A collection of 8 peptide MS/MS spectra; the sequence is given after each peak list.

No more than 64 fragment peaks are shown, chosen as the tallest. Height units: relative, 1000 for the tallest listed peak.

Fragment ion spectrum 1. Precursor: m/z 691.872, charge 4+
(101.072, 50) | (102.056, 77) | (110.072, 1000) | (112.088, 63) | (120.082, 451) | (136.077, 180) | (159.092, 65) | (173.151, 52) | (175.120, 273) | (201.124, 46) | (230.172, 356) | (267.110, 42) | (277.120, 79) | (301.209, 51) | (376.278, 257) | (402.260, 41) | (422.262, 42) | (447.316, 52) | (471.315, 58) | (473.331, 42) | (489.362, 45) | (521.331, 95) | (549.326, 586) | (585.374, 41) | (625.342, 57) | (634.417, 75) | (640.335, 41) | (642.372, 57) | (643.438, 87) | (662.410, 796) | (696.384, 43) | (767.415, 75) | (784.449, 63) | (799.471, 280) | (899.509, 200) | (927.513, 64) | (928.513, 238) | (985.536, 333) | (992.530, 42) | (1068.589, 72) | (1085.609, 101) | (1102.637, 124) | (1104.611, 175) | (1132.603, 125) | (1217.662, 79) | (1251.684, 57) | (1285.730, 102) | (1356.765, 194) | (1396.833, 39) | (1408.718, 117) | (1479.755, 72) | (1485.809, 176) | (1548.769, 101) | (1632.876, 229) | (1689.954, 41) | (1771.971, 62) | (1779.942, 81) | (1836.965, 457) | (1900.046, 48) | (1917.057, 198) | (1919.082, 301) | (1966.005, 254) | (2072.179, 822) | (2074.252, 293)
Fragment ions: 102.056 is Imm-E; 110.072 is Imm-H; 112.088 is Imm-R-NH3; 120.082 is Imm-F; 136.077 is Imm-Y; 175.120 is y1; 201.124 is int SI; 230.172 is tag ion; 267.110 is int HE; 277.120 is int FE; 422.262 is a2; 521.331 is a3; 549.326 is b3; 625.342 is y5-NH3; 634.417 is a4; 640.335 is b9++; 642.372 is y5; 662.410 is b4; 696.384 is y6-NH3; 767.415 is y7-NH3; 784.449 is y7; 799.471 is b5; 928.513 is b6; 985.536 is b7; 1068.589 is y10-NH3; 1085.609 is y10; 1104.611 is a8; 1132.603 is b8; 1285.730 is y12; 1356.765 is y13; 1408.718 is b10; 1479.755 is b11; 1485.809 is y14; 1548.769 is b12-H2O; 1632.876 is y15; 1779.942 is y16; 1836.965 is y17; 1966.005 is y18
Interpretation: (+229.16)-GYVLHEGFFEASISTIAAPVRDR, 99%

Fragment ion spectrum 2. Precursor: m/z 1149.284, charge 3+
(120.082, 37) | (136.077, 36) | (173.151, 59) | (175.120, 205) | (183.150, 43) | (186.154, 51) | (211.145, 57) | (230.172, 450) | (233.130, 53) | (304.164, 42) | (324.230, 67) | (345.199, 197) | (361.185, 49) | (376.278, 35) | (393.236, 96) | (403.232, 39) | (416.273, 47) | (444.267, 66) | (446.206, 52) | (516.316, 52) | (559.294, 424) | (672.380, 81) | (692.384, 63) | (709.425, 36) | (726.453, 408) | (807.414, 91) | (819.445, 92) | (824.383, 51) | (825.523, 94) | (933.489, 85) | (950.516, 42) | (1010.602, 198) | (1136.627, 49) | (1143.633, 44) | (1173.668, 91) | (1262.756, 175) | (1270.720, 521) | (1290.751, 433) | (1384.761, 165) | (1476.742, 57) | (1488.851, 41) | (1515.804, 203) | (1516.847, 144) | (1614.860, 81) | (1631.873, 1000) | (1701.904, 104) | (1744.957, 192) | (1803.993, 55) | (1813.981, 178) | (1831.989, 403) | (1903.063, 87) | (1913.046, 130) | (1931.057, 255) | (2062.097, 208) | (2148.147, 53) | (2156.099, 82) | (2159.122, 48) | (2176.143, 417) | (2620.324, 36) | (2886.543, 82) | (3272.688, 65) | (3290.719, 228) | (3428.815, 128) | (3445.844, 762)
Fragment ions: 120.082 is Imm-F; 136.077 is Imm-Y; 175.120 is y1; 183.150 is int PI-CO; 211.145 is int PI; 230.172 is tag ion; 304.164 is y2; 324.230 is int PIL; 345.199 is b1; 403.232 is y3; 416.273 is a2; 444.267 is b2; 446.206 is int PYGQ; 516.316 is y4; 559.294 is b3; 672.380 is b4; 709.425 is y6-NH3; 726.453 is y6; 819.445 is b5; 825.523 is y7; 933.489 is b6; 1010.602 is y9; 1173.668 is y10; 1262.756 is a7; 1270.720 is y11; 1290.751 is b7; 1384.761 is y12; 1488.851 is a9; 1515.804 is y13; 1516.847 is b9; 1614.860 is y14; 1631.873 is b10; 1701.904 is y15; 1744.957 is b11; 1803.993 is a12; 1813.981 is b12-H2O; 1831.989 is b12; 1903.063 is a13; 1913.046 is b13-H2O; 1931.057 is b13; 2062.097 is b14; 2148.147 is a15; 2156.099 is y19; 2159.122 is b15-NH3; 2176.143 is b15; 3445.844 is parent
Interpretation: (+229.16)-DVDLFNK(+229.16)PEDISVMNPYGQVPILVER, 99%

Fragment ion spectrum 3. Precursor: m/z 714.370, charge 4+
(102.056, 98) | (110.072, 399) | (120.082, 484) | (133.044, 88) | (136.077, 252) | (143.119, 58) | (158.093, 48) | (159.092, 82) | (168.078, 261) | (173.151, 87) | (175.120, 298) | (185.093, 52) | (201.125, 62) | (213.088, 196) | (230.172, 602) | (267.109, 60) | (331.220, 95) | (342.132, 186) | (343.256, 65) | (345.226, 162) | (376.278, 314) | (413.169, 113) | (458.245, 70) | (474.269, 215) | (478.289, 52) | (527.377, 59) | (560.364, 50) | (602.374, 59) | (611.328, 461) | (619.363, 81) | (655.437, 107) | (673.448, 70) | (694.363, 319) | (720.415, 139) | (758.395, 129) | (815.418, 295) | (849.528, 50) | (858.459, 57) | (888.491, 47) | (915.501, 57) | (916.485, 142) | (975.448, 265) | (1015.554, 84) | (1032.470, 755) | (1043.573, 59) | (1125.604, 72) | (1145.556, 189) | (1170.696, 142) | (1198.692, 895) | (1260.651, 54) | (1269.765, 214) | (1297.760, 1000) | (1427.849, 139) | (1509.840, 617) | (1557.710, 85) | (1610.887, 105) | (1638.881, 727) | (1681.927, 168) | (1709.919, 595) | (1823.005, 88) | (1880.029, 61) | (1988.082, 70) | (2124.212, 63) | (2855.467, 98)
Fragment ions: 102.056 is Imm-E; 110.072 is Imm-H; 120.082 is Imm-F; 133.044 is Imm-C(cam); 158.093 is y1-NH3; 175.120 is y1; 185.093 is int PD-CO; 213.088 is int PD; 230.172 is tag ion; 267.109 is int HE; 331.220 is b1; 342.132 is int PDE; 345.226 is y3; 413.169 is int PDEA; 474.269 is y4; 478.289 is b2; 611.328 is y5; 694.363 is b4; 758.395 is y6; 815.418 is y7; 975.448 is y8; 1032.470 is y9; 1145.556 is y10; 1170.696 is a6; 1198.692 is b6; 1269.765 is a7; 1297.760 is b7; 1509.840 is b9; 1557.710 is y14; 1610.887 is a10; 1638.881 is b10; 1681.927 is a11; 1709.919 is b11; 1823.005 is b12; 1880.029 is b13
Interpretation: (+229.16)-TFTDFK(+229.16)VPDEAIGC(+57.02)GFHEAVR, 99%

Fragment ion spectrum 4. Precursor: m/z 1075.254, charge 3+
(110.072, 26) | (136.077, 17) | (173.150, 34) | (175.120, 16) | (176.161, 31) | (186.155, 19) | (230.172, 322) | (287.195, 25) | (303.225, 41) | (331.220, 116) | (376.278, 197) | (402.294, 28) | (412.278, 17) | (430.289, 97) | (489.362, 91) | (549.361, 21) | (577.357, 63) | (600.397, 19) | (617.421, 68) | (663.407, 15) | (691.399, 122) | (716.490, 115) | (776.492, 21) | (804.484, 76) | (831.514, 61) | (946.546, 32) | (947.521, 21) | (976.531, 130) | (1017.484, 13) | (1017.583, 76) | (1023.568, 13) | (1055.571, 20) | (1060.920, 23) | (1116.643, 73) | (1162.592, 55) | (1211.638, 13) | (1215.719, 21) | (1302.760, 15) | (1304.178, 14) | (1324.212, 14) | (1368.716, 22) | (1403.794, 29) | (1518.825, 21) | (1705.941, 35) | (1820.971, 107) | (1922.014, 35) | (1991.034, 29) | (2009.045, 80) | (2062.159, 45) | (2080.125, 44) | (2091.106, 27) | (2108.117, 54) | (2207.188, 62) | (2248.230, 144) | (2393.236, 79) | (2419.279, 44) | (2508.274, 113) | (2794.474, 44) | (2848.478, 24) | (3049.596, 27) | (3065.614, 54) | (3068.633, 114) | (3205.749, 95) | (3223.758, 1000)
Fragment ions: 230.172 is tag ion; 303.225 is a1; 331.220 is b1; 376.278 is y1; 402.294 is a2; 412.278 is b2-H2O; 430.289 is b2; 489.362 is y2; 549.361 is a3; 577.357 is b3; 600.397 is y3-NH3; 617.421 is y3; 663.407 is a4; 691.399 is b4; 716.490 is y4; 776.492 is a5; 804.484 is b5; 831.514 is y5; 946.546 is y6; 976.531 is b7; 1017.583 is y7; 1116.643 is y8; 1162.592 is b9; 1215.719 is y9; 1302.760 is y10; 1304.178 is b20++; 1324.212 is y20++; 1403.794 is y11; 1518.825 is y12; 1705.941 is b11; 1820.971 is b12; 1922.014 is b13; 1991.034 is b14-H2O; 2009.045 is b14; 2062.159 is y14; 2080.125 is a15; 2091.106 is b15-NH3; 2108.117 is b15; 2207.188 is b16; 2248.230 is y16; 2393.236 is b18; 2508.274 is b19; 2794.474 is y21; 2848.478 is b22; 3223.758 is parent
Interpretation: (+229.16)-TVFNIGDGEWK(+229.16)DTSVVADDVQIK(+229.16), 99%

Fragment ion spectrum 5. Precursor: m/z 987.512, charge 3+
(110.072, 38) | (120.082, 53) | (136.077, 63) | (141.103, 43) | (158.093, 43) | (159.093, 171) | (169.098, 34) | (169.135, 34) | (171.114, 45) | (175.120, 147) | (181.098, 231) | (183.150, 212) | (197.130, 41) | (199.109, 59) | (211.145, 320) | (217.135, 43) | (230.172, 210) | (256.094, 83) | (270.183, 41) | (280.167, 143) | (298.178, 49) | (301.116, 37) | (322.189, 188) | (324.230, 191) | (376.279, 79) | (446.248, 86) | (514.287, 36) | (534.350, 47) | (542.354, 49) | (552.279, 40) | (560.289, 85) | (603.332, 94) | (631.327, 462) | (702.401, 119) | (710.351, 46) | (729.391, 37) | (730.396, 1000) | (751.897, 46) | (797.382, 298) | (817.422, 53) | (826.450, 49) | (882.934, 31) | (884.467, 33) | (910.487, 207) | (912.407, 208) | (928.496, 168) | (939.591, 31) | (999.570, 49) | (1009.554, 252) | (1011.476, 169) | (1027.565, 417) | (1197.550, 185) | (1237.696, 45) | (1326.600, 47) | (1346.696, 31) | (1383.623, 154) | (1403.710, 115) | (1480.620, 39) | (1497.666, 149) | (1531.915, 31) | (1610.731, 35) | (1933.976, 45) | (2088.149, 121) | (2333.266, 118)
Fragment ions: 120.082 is Imm-F; 158.093 is y1-NH3; 159.093 is Imm-W; 169.135 is int VP-CO; 171.114 is int AV; 175.120 is y1; 181.098 is int PT-H2O; 183.150 is int PL-CO; 197.130 is int VP; 199.109 is int PT; 211.145 is int PL; 230.172 is tag ion; 280.167 is int VPT-H2O; 298.178 is int VPT; 301.116 is int DNA; 322.189 is y2; 324.230 is int PLL; 446.248 is b2; 552.279 is y4; 560.289 is b3; 603.332 is a4; 631.327 is b4; 702.401 is a5; 710.351 is y6; 730.396 is b5; 797.382 is y7; 910.487 is b7-H2O; 912.407 is y8; 928.496 is b7; 999.570 is a8; 1009.554 is b8-H2O; 1011.476 is y9; 1027.565 is b8; 1197.550 is y10; 1237.696 is b10; 1326.600 is y11; 1383.623 is y12; 1497.666 is y13; 1933.976 is y17
Interpretation: (+229.16)-TDNAVPTVPLLINGEWVDSSATEFR, 99%

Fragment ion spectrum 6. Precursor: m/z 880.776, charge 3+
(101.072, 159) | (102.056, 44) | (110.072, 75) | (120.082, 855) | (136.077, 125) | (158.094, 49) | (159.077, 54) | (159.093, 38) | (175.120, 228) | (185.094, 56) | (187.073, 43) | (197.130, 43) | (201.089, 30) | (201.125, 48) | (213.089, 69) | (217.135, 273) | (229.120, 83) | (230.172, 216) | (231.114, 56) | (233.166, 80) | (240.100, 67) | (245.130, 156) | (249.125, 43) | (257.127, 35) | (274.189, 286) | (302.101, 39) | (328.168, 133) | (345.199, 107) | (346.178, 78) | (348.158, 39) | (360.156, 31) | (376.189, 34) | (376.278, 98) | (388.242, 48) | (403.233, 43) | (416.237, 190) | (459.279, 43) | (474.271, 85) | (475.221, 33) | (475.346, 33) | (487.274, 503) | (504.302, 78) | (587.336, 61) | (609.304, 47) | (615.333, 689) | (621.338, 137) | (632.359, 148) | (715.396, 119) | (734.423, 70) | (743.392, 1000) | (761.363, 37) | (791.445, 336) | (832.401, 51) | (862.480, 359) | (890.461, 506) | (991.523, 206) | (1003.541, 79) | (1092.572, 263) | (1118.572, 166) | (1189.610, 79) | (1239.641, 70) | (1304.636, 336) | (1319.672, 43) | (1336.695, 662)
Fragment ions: 101.072 is Imm-Q; 102.056 is Imm-E; 120.082 is Imm-F; 158.094 is y1-NH3; 159.077 is int DA-CO; 175.120 is y1; 185.094 is int DP-CO; 187.073 is int DA; 201.089 is int EA; 201.125 is int ID-CO; 213.089 is int DP; 217.135 is int PF-CO; 229.120 is int ID; 230.172 is tag ion; 231.114 is int FT-H2O; 245.130 is int PF; 249.125 is int FT; 257.127 is int QQ; 274.189 is y2; 302.101 is int DAD; 328.168 is int PFT-H2O; 345.199 is b1; 346.178 is int PFT; 348.158 is int FAE; 360.156 is int DPF; 376.189 is int FID; 388.242 is a2; 403.233 is y3; 416.237 is b2; 459.279 is a3; 474.271 is y4; 475.221 is int PFTE; 487.274 is b3; 587.336 is a4; 615.333 is b4; 621.338 is y5; 715.396 is a5; 734.423 is y6; 743.392 is b5; 791.445 is y7; 862.480 is y8; 890.461 is b6; 991.523 is y9; 1003.541 is b7; 1092.572 is y10; 1118.572 is b8; 1189.610 is b9; 1239.641 is y11; 1304.636 is b10; 1319.672 is y12-NH3; 1336.695 is y12
Interpretation: (+229.16)-DAAQQFIDADPFTEAGLFAEVR, 99%

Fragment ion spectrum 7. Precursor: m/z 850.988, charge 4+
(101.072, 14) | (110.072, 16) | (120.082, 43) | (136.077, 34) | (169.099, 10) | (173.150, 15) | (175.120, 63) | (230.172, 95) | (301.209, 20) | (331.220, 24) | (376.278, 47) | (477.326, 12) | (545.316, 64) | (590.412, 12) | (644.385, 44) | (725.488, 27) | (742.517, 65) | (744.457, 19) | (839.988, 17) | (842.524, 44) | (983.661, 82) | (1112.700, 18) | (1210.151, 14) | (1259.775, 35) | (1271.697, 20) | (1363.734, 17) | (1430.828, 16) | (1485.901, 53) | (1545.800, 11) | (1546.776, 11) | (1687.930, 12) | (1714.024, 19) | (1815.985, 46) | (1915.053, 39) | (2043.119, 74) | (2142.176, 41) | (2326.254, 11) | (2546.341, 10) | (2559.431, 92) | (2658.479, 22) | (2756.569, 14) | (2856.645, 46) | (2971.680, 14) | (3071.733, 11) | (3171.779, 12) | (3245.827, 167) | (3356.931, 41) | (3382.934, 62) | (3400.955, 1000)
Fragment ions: 101.072 is Imm-Q; 120.082 is Imm-F; 136.077 is Imm-Y; 175.120 is y1; 230.172 is tag ion; 331.220 is b1; 545.316 is b3; 644.385 is b4; 725.488 is y4-NH3; 742.517 is y4; 842.524 is b6; 983.661 is y7; 1112.700 is y8; 1259.775 is y9; 1271.697 is y21-NH3++; 1430.828 is b11; 1687.930 is b13; 1714.024 is y14; 1815.985 is b15; 1915.053 is b16; 2043.119 is b17; 2142.176 is b18; 2546.341 is b22; 2559.431 is y21; 2856.645 is y24; 2971.680 is y25; 3400.955 is parent
Interpretation: (+229.16)-TVDVVVPATYRQEGAVQVFEGALPIK(+229.16)R, 99%

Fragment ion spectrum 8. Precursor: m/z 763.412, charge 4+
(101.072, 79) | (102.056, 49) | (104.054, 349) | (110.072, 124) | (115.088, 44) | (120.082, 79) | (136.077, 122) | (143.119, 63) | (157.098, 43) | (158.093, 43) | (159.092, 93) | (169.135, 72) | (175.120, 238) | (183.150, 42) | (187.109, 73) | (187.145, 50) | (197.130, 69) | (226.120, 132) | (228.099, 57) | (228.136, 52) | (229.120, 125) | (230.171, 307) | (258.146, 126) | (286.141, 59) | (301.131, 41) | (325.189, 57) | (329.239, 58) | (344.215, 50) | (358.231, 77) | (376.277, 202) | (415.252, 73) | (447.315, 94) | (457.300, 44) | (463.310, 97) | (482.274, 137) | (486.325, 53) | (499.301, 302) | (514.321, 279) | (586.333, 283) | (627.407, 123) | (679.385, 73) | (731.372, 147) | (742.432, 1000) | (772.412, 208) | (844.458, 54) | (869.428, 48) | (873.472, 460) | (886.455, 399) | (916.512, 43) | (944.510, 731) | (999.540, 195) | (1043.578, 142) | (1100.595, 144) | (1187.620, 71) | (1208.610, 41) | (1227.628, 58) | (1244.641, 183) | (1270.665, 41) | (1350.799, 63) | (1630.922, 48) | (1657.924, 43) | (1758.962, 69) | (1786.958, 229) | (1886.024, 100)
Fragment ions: 101.072 is Imm-Q; 102.056 is Imm-E; 104.054 is Imm-M; 136.077 is Imm-Y; 230.171 is tag ion; 329.239 is b1; 376.277 is y1; 463.310 is y2; 679.385 is y4; 1350.799 is b11; 1657.924 is b14; 1758.962 is a15; 1786.958 is b15; 1886.024 is b16
Interpretation: (+229.16)-VAAVVAELRPDGSYEVIGMGQSESK(+229.16), 90%

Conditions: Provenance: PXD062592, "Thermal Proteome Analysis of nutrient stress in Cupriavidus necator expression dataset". Sample organism: Cupriavidus necator H16. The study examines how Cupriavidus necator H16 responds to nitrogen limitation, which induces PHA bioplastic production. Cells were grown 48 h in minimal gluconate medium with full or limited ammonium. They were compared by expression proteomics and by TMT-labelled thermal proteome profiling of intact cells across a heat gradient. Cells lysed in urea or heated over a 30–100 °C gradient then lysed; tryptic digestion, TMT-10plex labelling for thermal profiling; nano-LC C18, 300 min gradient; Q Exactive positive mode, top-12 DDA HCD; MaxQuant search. Cleaved with trypsin. Acquisition instrument: Q Exactive. Multiply charged fragments may be listed at their singly charged m/z, since the data were charge-deconvoluted.